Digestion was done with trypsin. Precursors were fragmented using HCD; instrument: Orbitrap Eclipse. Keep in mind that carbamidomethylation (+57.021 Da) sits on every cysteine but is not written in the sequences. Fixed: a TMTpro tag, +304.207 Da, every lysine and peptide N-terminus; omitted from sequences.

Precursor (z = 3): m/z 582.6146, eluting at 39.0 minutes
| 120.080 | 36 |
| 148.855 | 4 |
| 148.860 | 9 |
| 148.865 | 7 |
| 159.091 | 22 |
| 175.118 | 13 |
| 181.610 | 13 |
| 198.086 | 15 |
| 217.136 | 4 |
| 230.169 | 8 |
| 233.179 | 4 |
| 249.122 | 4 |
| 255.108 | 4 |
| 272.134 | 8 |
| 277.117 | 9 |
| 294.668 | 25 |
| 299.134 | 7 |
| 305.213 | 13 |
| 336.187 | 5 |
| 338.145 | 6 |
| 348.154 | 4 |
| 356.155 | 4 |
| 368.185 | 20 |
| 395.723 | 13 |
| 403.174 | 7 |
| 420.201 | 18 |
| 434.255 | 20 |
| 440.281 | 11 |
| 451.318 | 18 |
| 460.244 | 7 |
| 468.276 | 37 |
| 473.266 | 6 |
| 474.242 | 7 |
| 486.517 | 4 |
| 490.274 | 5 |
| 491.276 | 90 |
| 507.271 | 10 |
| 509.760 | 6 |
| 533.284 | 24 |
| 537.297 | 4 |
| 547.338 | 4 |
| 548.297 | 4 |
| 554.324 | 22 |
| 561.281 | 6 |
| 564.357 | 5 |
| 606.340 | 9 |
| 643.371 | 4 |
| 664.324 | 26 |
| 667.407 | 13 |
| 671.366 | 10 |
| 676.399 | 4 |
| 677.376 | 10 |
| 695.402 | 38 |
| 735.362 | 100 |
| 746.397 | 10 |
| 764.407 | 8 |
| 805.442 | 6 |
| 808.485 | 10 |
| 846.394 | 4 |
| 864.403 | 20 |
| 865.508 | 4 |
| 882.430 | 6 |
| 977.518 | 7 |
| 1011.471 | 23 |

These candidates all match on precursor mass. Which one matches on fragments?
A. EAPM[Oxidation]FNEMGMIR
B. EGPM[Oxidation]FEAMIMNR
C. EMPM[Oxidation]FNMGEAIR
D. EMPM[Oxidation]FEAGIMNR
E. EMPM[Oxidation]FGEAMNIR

B

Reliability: 99%
Fragment assignments:
  175.12 y1 +R
  420.20 y3 +MN
  533.28 y4 +I
  664.32 y5 +M
  368.19 y6 2+ +A
  864.40 y7 +E
  434.26 b1 +E
  491.28 b2 +G
  735.36 b4 +PM[Oxidation]
  882.43 b5 +F
  1011.47 b6 +E
  272.13 y2-NH3
  403.17 y3-NH3
  846.39 y7-H2O
  473.27 b2-H2O
  671.37 b4-CH4SO
  561.28 precursor-CH4SO 3+
  249.12 internal-FE-CO
  277.12 internal-FE
  348.15 internal-FEA
  120.08 imm. F
  305.21 intact tag